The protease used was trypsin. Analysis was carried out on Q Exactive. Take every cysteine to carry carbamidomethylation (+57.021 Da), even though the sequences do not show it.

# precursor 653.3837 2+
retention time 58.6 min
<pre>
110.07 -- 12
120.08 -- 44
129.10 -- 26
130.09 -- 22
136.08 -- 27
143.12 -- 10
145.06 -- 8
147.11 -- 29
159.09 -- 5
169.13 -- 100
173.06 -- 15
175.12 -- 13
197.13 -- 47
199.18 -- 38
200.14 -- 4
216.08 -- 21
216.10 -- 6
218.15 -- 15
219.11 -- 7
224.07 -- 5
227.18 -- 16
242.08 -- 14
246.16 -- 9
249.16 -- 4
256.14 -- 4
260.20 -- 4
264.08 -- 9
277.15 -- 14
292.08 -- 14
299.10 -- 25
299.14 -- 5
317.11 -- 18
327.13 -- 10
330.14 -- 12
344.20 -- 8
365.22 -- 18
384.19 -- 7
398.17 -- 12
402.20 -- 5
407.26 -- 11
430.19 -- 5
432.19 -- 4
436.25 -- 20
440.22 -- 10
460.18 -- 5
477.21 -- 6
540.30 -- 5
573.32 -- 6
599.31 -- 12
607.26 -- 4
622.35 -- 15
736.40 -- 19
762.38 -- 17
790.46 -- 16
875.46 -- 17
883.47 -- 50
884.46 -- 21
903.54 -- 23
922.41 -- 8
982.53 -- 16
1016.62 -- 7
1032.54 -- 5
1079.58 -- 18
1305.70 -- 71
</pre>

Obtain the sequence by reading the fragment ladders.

Since the precursor at m/z 653.3837 has charge 2+, its neutral mass is 1304.753 Da.

From a start of water plus a proton (19.018), the y ions read from the C-terminal end:
y1 147.11: +128.09 = K
y2 260.20: +113.09 = L/I
y3 407.26: +147.06 = F
y(n) 622.35: +215.09 = perhaps N + T, or Q + S (order unknown)
y(n) 736.40: +114.05 = N
y(n) 883.47: +147.07 = F
y(n) 982.53: +99.06 = V
y(n) 1079.58: +97.05 = P
How far from the last y ion to MH+? 226.18 = a mass that would fit L/I + L/I

Combined: <226.18>PVFN<215.09>FLK. These steps give only the mass of each gap. Mass does not tell L from I, so L stands for either.

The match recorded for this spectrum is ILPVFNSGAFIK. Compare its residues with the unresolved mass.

226.18: IL, 226.168 by calculation
215.09: SGA, 215.091 by calculation
Its calculated mass is 1304.749 Da, and the precursor gives 1304.753.

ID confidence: 99%
Explained peaks:
y1+ 147.11
y2+ 260.20
y3+ 407.26
y6+ 622.35
y7+ 736.40
y8+ 883.47
y9+ 982.53
y10+ 1079.58
y10++ 540.30
b2+ 227.18
y1-H2O+ 129.10
y1-NH3+ 130.09
a2+ 199.18
internal SGA 216.10
internal NSGA 330.14
internal PVF 344.20
immonium F 120.08
Probably co-isolated: DGSGIIYYAFAK (2+, m/z 652.83): b2+ 173.06, y2+ 218.15, b4+ 317.11, y3+ 365.22, y4+ 436.25, y5+ 599.31, y6+ 762.38, y7+ 875.46